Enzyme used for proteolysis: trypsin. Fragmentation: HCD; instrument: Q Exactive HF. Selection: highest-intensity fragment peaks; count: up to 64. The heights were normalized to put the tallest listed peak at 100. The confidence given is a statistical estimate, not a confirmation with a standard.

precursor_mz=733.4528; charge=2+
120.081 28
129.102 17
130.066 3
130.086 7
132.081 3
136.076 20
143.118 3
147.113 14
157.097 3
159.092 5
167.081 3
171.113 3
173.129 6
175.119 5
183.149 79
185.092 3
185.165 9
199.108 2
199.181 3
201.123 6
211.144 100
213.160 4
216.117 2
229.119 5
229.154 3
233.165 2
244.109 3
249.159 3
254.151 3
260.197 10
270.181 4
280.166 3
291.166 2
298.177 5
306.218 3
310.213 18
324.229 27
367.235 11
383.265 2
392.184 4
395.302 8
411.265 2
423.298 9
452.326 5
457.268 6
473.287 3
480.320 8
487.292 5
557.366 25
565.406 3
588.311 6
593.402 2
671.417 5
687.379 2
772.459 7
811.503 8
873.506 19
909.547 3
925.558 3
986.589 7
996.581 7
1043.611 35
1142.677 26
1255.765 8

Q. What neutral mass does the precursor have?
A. 1464.891 Da = 2 × (m/z − 1.00728).

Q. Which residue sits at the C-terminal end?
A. Lysine (K)

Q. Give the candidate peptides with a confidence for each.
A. LPIVGITTNPSIIK - very high

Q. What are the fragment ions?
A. 129.102 (y1-H2O+), 130.086 (y1-NH3+), 143.118 (int. GI-CO), 147.113 (y1+), 157.097 (int. VG), 167.081 (int. PS-H2O), 171.113 (int. GI), 173.129 (int. SI-CO), 183.149 (a2+), 185.092 (int. PS), 185.165 (int. IV-CO), 201.123 (int. SI), 211.144 (b2+), 213.160 (int. IV), 260.197 (y2+), 270.181 (int. IVG), 280.166 (int. PSI-H2O), 298.177 (int. PSI), 306.218 (b3-H2O+), 310.213 (int. PIV), 324.229 (b3+), 367.235 (int. PIVG), 383.265 (int. IVGI), 395.302 (a4+), 423.298 (b4+), 452.326 (a5+), 480.320 (b5+), 557.366 (y5+), 565.406 (a6+), 593.402 (b6+), 772.459 (y7+), 873.506 (y8+), 909.547 (b9+), 986.589 (y9+), 1043.611 (y10+), 1142.677 (y11+), 1255.765 (y12+)

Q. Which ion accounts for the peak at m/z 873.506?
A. m/z 873.506 is y8+: the last 8 residues (TTNPSIIK), charge 1+.